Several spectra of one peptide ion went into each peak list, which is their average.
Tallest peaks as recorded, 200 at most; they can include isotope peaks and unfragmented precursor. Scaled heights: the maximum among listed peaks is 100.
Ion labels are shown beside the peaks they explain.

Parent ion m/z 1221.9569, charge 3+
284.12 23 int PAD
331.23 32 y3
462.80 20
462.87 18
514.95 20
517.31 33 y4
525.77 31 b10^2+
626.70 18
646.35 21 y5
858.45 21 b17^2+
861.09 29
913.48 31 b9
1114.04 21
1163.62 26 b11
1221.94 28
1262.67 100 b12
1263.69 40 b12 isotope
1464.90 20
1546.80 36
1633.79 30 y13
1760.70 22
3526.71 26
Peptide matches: {"RAEIVAGSEHIVPADAVIMAFGFRPHN[Deamidated]MEWLAK": "90%"}
PTMs: deamidation on N27 | Molecular formula: C166H255N45O45S2 | Theoretical neutral mass: 3662.8490 Da | Bonds covered: 9 of 32 | Species: Escherichia coli | Order not fixed by the main ion series: R1-E9, P13-V17, I18-A20, F21-M28, L31-K33

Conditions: The sample material stems from Escherichia coli. Fragmentation type: HCD.